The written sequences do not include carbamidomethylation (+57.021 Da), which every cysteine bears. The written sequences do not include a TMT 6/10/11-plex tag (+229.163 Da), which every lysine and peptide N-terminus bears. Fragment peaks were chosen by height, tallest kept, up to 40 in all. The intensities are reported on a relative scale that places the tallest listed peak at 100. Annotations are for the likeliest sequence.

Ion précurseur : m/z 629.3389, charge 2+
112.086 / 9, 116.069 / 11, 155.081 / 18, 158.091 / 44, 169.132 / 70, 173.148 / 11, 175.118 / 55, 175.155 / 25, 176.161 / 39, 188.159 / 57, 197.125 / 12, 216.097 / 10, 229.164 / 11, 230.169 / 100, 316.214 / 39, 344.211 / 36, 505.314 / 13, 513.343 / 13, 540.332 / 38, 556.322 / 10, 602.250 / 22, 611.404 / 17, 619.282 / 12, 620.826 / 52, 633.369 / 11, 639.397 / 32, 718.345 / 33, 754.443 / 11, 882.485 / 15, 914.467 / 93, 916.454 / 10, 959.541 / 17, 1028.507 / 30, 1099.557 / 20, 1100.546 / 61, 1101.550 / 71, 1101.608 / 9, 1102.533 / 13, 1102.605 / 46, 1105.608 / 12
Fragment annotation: 230.169: whole tag; 914.467: y8; 175.118: y1; 620.826: prec-NH3(2+); 158.091: y1-NH3; 316.214: a1; 540.332: b3; 344.211: b1; 718.345: y6; 639.397: b4; 602.250: y5-NH3; 611.404: a4; 882.485: b6; 619.282: y5; 112.086: imm(R-NH3)
Suggested sequence: NPVVNESNR [99%]
PTMs: only the fixed ones
Molecular formula: C49[13C]4H89N16[15N]O18
Calculated monoisotopic mass: 1256.6676 Da
Mass error: -3.5 ppm
Bonds covered: 5 of 8
Order not shown by the fragments: P2-V3, N5-E6, S7-N8

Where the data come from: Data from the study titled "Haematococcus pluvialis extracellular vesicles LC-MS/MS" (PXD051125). Sample details: organism: Haematococcus pluvialis; material: extracellular vesicles from culture medium; treatment: high light (350 µmol/m2/s) and sodium acetate (45 mM) stress; extract: exosome protein extraction kit, tryptic peptides; method: TMT labelling, HPLC fractionation, LC-MS/MS. Enzyme: trypsin.